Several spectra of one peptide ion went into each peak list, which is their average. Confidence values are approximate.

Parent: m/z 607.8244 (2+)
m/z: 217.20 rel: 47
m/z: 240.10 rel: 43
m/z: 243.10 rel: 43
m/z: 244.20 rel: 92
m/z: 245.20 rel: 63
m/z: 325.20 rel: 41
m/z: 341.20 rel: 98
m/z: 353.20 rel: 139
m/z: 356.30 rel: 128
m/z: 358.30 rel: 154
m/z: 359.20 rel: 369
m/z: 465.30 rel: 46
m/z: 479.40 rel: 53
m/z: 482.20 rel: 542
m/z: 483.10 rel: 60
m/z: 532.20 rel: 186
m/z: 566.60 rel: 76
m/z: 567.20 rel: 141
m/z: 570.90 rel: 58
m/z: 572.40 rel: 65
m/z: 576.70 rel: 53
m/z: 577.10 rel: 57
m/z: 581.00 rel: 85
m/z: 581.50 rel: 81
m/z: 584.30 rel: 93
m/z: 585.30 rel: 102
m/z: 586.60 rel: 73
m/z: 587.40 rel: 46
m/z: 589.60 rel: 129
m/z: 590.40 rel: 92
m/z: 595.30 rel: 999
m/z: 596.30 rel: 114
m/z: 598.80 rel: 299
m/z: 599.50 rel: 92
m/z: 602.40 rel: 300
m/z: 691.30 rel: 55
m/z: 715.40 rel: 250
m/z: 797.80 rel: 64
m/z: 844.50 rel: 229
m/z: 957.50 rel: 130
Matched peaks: 244.20 is y2 | 358.30 is y3 | 602.40 is y5 | 715.40 is y6 | 844.50 is y7 | 957.50 is y8 | 479.40 is y8^2 | 341.20 is y3-NH3 | 585.30 is y5-NH3 | 240.10 is b2-H2O | 353.20 is b3-H2O | 482.20 is b4-H2O | 595.30 is b5-H2O | 598.80 is prec-H2O^2
Likeliest peptide: EQIEIPFNPK
Match probability: 0.99
Elemental formula: C56H87N13O17 | Backbone bonds with an ion: 6 of 9 | Taxon: Schizosaccharomyces pombe | Order not fixed by the main ion series: E1-Q2, P6-F7, P9-K10

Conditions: Organism of origin: Schizosaccharomyces pombe. Fragmentation method: CID. Fragment masses are of low resolution, good to about 0.5 m/z.